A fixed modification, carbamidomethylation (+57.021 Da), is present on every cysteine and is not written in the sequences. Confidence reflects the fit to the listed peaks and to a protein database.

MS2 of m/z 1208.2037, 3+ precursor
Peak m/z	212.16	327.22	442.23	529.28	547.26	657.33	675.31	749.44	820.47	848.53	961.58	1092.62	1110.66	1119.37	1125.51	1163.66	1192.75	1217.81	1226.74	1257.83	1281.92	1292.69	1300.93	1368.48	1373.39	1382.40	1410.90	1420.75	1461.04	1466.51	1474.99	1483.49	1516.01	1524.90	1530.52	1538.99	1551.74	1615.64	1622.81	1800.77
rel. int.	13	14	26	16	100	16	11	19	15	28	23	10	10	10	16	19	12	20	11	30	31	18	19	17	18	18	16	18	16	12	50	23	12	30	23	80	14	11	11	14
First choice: ASAVGEPHVLSDEQMATVEERFESYGQQPNDDS (prob. 99%)
Modified residues: none
Theoretical neutral mass: 3621.5802 Da
Share of listed intensity explained: 64%
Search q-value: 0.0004
Fragment annotation:
212.16,b3-18
529.28,y5-18
547.26,y5
657.33,y6-18
675.31,y6
749.44,b8
820.47,a9
848.53,b9
961.58,b10
1119.37,b21^2
1163.66,b12
1192.75,b22^2
1292.69,b13
1300.93,b24^2
1373.39,b25-18^2
1382.40,b25^2
1410.90,b26^2
1420.75,b14
1474.99,b27^2
1538.99,b28^2
1551.74,b15
1622.81,b16
1800.77,y15

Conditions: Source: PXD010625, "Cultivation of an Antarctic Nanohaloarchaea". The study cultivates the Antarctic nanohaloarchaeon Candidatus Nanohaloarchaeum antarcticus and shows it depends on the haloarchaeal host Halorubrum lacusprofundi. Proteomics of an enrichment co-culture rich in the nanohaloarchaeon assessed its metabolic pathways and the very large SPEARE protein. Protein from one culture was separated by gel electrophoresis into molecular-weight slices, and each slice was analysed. Sample details: run type: fraction series; organism: Candidatus Nanohaloarchaeum antarcticus with Halorubrum lacusprofundi (enrichment co-culture); material: cells (whole cell protein extract); extract: SDS-PAGE gel slice, in-gel trypsin digest; fraction: gel slice below 52 kDa. Protein digestion was performed with trypsin. Instrument = Orbitrap Fusion Lumos. The fragment scans are low resolution (about ±0.5 m/z).